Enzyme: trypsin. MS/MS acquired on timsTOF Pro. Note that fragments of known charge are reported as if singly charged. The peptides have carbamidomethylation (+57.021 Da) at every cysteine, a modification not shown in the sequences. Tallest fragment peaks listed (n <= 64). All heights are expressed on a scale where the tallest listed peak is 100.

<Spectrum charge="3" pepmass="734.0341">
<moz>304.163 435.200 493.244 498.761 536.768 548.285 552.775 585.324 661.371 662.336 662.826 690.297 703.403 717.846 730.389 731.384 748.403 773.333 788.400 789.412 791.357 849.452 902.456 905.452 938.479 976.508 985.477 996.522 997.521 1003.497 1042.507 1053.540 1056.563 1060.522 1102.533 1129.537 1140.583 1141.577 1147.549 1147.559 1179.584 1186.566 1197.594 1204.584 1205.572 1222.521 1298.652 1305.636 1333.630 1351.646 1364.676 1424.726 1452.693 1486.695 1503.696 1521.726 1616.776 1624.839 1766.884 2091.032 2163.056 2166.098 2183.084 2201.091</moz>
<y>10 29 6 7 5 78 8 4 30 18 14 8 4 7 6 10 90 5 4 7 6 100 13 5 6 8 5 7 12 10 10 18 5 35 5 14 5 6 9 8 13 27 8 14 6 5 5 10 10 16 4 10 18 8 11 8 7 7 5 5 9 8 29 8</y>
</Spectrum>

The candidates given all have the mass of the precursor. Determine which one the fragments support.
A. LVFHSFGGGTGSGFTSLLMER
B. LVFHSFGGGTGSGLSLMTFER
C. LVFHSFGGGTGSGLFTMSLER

Choice A, LVFHSFGGGTGSGFTSLLMER.

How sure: high, 99%
Ions assigned: 304.163 -> y2 | 435.200 -> y3 | 548.285 -> y4 | 661.371 -> y5 | 748.403 -> y6 | 849.452 -> y7 | 996.522 -> y8 | 498.761 -> y8 2+ | 1053.540 -> y9 | 1140.583 -> y10 | 1197.594 -> y11 | 1298.652 -> y12 | 1616.776 -> y16 | 731.384 -> b6 | 788.400 -> b7 | 902.456 -> b9 | 1003.497 -> b10 | 1060.522 -> b11 | 1147.549 -> b12 | 1204.584 -> b13 | 1351.646 -> b14 | 1452.693 -> b15 | 730.389 -> y6-H2O | 1179.584 -> y11-H2O | 985.477 -> b10-H2O | 493.244 -> b10-H2O 2+ | 1042.507 -> b11-H2O | 1129.537 -> b12-H2O | 1186.566 -> b13-H2O | 1333.630 -> b14-H2O | 717.846 -> b15-H2O 2+ | 1521.726 -> b16-H2O | 1141.577 -> y10 isotope